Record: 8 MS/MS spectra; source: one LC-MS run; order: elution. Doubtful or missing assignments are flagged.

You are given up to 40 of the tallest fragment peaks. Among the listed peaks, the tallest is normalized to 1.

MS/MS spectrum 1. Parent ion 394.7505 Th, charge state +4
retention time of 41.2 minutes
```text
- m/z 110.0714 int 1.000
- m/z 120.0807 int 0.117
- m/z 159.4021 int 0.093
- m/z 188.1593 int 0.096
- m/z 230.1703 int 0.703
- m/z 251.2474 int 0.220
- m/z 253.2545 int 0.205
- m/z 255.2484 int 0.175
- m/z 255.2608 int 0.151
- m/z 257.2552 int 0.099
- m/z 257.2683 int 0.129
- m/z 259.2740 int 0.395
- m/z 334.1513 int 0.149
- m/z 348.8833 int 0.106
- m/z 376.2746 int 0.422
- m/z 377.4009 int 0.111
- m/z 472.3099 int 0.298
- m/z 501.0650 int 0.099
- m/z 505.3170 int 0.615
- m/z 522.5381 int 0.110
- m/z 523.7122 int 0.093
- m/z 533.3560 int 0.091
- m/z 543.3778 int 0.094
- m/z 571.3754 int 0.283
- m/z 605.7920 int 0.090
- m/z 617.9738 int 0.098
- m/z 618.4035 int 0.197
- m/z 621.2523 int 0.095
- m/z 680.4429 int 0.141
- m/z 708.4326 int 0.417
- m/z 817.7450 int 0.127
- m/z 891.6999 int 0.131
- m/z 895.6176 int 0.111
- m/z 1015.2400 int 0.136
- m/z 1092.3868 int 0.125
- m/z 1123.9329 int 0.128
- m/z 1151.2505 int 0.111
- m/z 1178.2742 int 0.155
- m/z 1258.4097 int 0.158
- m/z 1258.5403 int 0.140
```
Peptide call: K[TMT6plex]NVHHIIEK[TMT6plex] (85%); [TMT6plex]-KNVHHIIEK[TMT6plex] (10%)
These differ only in where the modification sits.
PTMs: a TMT 6/10/11-plex tag on K1 and a TMT 6/10/11-plex tag on K9 | Organism: Mytilus galloprovincialis
Fragment annotation (top candidate):
  110.0714 immonium H
  230.1703 intact tag
  376.2746 y1
  472.3099 b2
  505.3170 y2
  543.3778 a3
  571.3754 b3
  618.4035 y3
  680.4429 a4
  708.4326 b4

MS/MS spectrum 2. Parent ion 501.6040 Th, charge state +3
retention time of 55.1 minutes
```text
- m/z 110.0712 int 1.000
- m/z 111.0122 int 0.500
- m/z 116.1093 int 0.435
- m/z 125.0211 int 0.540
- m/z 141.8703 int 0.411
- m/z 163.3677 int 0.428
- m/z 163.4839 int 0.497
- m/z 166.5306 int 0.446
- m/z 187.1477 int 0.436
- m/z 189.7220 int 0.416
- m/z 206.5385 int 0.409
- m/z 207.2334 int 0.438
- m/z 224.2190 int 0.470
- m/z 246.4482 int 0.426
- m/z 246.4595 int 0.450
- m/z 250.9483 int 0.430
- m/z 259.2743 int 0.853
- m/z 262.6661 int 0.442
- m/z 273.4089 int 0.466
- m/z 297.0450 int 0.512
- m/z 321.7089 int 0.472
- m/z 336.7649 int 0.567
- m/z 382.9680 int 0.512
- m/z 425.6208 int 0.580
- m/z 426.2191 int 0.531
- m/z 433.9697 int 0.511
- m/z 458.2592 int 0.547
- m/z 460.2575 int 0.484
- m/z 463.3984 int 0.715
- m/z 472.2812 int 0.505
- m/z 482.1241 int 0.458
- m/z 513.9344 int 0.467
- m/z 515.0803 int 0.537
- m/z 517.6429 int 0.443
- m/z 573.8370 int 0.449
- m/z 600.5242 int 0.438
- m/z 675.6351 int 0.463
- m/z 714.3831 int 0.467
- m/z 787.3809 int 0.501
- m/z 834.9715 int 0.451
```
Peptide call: no reliable match

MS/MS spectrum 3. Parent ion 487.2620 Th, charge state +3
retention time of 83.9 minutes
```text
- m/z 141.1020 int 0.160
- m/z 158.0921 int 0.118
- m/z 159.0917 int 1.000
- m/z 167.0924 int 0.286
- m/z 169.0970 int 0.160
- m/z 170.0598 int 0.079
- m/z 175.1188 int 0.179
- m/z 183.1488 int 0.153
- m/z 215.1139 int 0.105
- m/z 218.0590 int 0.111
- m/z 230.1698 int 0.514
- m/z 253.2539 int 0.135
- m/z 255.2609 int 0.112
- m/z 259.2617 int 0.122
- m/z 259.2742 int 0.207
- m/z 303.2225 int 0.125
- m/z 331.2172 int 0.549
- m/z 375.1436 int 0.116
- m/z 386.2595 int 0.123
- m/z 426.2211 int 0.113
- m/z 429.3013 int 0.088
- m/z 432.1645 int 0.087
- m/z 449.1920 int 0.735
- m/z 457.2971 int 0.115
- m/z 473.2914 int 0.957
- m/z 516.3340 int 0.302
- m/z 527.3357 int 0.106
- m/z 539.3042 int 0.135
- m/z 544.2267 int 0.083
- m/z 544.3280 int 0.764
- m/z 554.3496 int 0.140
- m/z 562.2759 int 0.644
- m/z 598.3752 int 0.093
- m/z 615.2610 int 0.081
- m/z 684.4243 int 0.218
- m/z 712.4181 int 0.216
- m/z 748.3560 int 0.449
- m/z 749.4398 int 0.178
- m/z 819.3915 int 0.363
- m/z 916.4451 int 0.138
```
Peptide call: DK[TMT6plex]APAWLGC[Carbamidomethyl]GR (99%)
PTMs: a TMT 6/10/11-plex tag on K2 and carbamidomethylation on C9
Fragment annotation:
  141.1020 int. AP-CO
  158.0921 y1-NH3
  159.0917 immonium W
  169.0970 int. AP
  175.1188 y1
  215.1139 y2-NH3
  218.0590 int. GC[Carbamidomethyl]
  230.1698 intact tag
  375.1436 y3-NH3
  429.3013 int. K[TMT6plex]A
  432.1645 y4-NH3
  449.1920 y4
  473.2914 b2
  516.3340 a3
  544.3280 b3
  562.2759 y5
  684.4243 a5
  712.4181 b5
  748.3560 y6
  819.3915 y7
  916.4451 y8

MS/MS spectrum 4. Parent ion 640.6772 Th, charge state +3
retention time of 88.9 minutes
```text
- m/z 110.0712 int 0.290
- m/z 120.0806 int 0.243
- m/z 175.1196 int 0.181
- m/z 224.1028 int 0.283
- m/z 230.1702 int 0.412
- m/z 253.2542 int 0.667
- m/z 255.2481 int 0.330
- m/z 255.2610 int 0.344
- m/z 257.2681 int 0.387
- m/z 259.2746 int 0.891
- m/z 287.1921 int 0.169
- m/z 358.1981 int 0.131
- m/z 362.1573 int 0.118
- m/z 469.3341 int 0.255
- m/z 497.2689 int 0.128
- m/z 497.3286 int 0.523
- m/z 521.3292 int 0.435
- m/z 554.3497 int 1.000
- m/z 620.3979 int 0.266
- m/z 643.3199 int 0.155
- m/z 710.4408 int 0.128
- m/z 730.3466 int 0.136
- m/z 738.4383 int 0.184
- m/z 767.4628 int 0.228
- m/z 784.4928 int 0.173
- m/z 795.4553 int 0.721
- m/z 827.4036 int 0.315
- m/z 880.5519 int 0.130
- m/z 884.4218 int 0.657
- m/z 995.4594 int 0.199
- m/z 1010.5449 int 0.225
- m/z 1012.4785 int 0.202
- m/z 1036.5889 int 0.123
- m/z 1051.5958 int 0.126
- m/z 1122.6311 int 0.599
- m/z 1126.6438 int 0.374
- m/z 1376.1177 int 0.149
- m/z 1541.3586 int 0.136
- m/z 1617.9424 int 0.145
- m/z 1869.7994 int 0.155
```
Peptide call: [TMT6plex]-GPIGPSGIQGPSGPQGER (99%)
PTMs: a TMT 6/10/11-plex tag on the N-terminus | Organism: Mytilus galloprovincialis
Fragment annotation:
  175.1196 y1
  230.1702 intact tag
  287.1921 b1
  469.3341 a3
  497.3286 b3
  554.3497 b4
  643.3199 y6
  710.4408 a6
  730.3466 y7
  738.4383 b6
  767.4628 a7
  795.4553 b7
  827.4036 y8
  884.4218 y9
  995.4594 y10-NH3
  1012.4785 y10
  1036.5889 b9

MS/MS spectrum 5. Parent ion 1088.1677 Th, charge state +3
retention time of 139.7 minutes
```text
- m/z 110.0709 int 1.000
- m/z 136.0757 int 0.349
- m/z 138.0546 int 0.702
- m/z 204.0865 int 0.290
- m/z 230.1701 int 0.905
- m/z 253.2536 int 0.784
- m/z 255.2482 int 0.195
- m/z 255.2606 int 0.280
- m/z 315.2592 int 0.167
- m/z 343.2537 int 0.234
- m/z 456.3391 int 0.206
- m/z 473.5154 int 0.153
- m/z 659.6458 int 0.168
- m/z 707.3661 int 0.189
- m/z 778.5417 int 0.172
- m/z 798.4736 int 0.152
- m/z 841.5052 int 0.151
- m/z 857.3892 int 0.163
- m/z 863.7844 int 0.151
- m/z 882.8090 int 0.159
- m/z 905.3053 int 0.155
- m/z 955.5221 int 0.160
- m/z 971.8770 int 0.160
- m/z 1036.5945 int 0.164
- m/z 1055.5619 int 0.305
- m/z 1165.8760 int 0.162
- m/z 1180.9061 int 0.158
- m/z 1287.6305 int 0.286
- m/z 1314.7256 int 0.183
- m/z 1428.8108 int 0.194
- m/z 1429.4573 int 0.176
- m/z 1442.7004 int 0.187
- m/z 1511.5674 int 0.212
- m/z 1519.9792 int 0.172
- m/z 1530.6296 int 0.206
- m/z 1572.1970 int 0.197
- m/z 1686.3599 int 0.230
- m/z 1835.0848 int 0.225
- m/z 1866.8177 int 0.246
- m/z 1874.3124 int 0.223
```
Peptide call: [TMT6plex]-IIYYDGTYSVHYGC[Carbamidomethyl]FGADEN[Deamidated]GNC[Carbamidomethyl]K[TMT6plex] (55%)
Fragment annotation:
  110.0709 immonium H
  136.0757 immonium Y
  230.1701 intact tag
  315.2592 a1
  343.2537 b1
  456.3391 b2
  707.3661 y4
  1055.5619 b7
  1287.6305 b9-H2O

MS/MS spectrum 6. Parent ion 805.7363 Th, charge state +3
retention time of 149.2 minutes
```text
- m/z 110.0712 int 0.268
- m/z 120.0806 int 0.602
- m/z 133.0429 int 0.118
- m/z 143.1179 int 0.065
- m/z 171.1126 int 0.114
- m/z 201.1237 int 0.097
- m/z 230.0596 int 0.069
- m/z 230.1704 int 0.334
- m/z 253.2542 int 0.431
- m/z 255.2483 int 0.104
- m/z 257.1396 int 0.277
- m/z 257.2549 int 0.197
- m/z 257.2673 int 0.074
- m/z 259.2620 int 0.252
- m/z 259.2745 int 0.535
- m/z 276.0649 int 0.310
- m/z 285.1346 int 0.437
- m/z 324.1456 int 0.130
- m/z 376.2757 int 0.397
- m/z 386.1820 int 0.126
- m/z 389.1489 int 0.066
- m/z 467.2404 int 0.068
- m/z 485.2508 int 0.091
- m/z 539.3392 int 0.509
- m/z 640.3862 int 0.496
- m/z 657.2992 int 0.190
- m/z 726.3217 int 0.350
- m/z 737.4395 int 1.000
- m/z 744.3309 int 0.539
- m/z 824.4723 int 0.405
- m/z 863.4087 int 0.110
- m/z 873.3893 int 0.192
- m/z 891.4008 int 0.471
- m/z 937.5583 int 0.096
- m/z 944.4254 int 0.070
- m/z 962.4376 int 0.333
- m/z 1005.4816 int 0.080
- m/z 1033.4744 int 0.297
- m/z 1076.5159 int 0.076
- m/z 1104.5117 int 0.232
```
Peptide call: HFTVGDSFAAAVC[Carbamidomethyl]DLSPTYK[TMT6plex] (99%)
PTMs: carbamidomethylation on C13 and a TMT 6/10/11-plex tag on K20
Fragment annotation:
  110.0712 immonium H
  120.0806 immonium F
  133.0429 immonium C(cam)
  143.1179 int. AV-CO
  171.1126 int. AV
  201.1237 int. TV
  230.1704 intact tag
  257.1396 a2
  276.0649 int. C[Carbamidomethyl]D
  285.1346 b2
  376.2757 y1
  386.1820 b3
  389.1489 int. C[Carbamidomethyl]DL
  467.2404 b4-H2O
  485.2508 b4
  539.3392 y2
  640.3862 y3
  657.2992 b6
  726.3217 b7-H2O
  737.4395 y4
  744.3309 b7
  824.4723 y5
  863.4087 a8
  873.3893 b8-H2O
  891.4008 b8
  937.5583 y6
  944.4254 b9-H2O
  962.4376 b9
  1005.4816 a10
  1033.4744 b10
  1076.5159 a11
  1104.5117 b11

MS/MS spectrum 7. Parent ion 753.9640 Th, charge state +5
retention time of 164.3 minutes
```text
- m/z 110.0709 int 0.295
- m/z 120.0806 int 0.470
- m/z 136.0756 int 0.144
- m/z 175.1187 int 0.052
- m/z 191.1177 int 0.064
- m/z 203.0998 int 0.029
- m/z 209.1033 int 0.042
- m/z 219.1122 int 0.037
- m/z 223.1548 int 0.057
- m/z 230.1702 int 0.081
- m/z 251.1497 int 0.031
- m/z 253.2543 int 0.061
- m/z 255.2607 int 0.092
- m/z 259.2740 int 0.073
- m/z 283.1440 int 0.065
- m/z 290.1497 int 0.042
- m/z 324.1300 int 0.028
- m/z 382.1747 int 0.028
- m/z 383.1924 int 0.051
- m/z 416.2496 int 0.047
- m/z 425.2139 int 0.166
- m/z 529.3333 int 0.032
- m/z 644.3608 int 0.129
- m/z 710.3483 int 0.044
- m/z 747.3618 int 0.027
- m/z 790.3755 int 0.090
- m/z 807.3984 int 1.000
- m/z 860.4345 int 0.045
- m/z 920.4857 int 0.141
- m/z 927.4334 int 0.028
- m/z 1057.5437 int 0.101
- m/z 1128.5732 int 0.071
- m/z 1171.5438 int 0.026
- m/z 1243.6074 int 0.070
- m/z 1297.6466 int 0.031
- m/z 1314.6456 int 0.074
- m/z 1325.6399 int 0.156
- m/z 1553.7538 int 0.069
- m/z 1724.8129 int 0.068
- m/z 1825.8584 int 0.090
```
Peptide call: [TMT6plex]-WIDTDRDGHIN[Deamidated]GNEFAAFYANAHIPGLDYSR (80%); [TMT6plex]-WIDTDRDGHINGNEFAAFYAN[Deamidated]AHIPGLDYSR (15%)
These differ only in where the modification sits.
Fragment annotation (top candidate):
  110.0709 immonium H
  120.0806 immonium F
  136.0756 immonium Y
  175.1187 y1
  191.1177 int. FA-CO
  209.1033 int. AH
  219.1122 int. FA
  223.1548 int. HI-CO
  230.1702 intact tag
  251.1497 int. HI
  290.1497 int. FAA
  382.1747 int. AFY
  383.1924 int. PGLD
  416.2496 b1
  425.2139 y3
  529.3333 b2
  644.3608 b3
  710.3483 y6
  790.3755 y7-NH3
  807.3984 y7
  860.4345 b5
  920.4857 y8
  927.4334 b14++
  1057.5437 y9
  1128.5732 y10
  1297.6466 a9
  1325.6399 b9
  1553.7538 b11
  1724.8129 b13

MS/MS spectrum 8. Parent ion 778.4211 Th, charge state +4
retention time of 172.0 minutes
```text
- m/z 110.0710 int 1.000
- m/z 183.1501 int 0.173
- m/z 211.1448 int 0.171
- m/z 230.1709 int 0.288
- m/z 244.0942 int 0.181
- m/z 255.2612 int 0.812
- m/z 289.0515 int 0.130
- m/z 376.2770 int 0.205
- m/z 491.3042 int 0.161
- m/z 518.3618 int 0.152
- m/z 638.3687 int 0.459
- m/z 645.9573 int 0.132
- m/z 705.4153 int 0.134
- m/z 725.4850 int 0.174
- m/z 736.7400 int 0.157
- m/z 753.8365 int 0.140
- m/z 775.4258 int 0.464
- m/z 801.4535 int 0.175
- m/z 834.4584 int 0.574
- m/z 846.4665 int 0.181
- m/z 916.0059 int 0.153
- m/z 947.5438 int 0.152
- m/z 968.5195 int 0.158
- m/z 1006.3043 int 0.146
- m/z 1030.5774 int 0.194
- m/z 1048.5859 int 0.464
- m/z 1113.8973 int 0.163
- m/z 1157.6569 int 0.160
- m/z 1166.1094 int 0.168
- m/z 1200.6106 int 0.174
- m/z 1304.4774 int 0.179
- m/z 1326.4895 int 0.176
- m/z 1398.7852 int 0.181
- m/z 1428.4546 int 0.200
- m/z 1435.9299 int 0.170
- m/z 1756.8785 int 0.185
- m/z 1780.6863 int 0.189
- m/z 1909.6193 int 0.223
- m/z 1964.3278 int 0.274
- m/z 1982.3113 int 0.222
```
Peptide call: [TMT6plex]-VAFSAELTHPIENIAAEEIAHFDK[TMT6plex] (90%)
PTMs: a TMT 6/10/11-plex tag on the N-terminus and a TMT 6/10/11-plex tag on K24
Fragment annotation:
  110.0710 immonium H
  183.1501 int. PI-CO
  211.1448 int. PI
  230.1709 intact tag
  244.0942 int. EN
  376.2770 y1
  491.3042 y2
  638.3687 y3
  705.4153 b5
  775.4258 y4
  834.4584 b6
  846.4665 y5
  947.5438 b7
  1030.5774 b8-H2O
  1048.5859 b8
  1200.6106 y8-NH3

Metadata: Sample origin: Mytilus galloprovincialis. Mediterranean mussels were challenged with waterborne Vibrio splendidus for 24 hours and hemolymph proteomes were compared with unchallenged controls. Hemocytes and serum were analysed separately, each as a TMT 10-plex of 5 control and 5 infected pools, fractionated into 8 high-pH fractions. Proteins were proteolysed with trypsin. Spectra were acquired on LTQ Orbitrap Elite.